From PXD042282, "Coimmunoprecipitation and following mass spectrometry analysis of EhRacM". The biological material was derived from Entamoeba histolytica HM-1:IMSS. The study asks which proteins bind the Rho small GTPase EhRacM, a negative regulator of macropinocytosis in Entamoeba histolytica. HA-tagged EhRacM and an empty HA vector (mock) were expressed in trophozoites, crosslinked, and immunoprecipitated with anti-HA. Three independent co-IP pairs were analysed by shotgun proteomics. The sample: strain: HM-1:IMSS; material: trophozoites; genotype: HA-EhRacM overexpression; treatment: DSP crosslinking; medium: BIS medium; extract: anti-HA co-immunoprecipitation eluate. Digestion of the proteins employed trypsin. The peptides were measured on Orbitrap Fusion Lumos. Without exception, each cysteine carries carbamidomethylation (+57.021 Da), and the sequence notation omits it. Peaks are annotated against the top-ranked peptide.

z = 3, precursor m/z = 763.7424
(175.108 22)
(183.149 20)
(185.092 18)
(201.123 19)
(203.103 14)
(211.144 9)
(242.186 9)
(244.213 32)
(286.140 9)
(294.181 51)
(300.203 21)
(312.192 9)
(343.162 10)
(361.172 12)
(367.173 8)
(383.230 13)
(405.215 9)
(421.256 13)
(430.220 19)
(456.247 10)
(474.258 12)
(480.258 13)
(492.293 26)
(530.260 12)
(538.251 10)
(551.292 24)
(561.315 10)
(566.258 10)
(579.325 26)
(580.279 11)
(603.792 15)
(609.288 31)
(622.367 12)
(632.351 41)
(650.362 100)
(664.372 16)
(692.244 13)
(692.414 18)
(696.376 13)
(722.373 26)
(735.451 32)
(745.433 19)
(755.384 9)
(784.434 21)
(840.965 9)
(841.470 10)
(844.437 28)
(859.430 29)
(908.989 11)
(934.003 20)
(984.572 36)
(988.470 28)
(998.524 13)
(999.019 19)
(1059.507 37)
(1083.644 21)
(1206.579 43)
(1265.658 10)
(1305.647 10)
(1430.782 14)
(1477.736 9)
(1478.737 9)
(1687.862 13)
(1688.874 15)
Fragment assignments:
- y2+, 294.181
- y4+, 538.251
- y5+, 609.288
- y6+, 722.373
- y7+, 859.430
- y7++, 430.220
- y8+, 988.470
- y9+, 1059.507
- y9++, 530.260
- y10+, 1206.579
- y10++, 603.792
- y11+, 1305.647
- y13+, 1477.736
- y15+, 1687.862
- y15++, 844.437
- y19+++, 696.376
- b2+, 203.103
- b4+, 361.172
- b5+, 474.258
- b10+, 984.572
- b11+, 1083.644
- b14+, 1430.782
- b15++, 784.434
- b16++, 840.965
- b18++, 934.003
- b19++, 998.524
- y3-H2O+, 405.215
- b2-H2O+, 185.092
- b3-H2O+, 286.140
- b4-H2O+, 343.162
- b5-H2O+, 456.247
- a2+, 175.108
- PI-CO internal, 183.149
- PI internal, 211.144
- LK internal, 242.186
- PIT internal, 312.192
- PITA internal, 383.230
- b16++ isotope, 841.470
- b19++ isotope, 999.019
- y13+ isotope, 1478.737
- y15+ isotope, 1688.874
First choice: TTTGLKPITAVFAEHIADEFK
Estimated probability: 0.99
Molecular formula: C105H165N25O32 | Theoretical neutral mass: 2288.2052 Da | Mass error: +0.1 ppm | Share of listed intensity explained: 60% | Cleavages seen: 15 of 20 | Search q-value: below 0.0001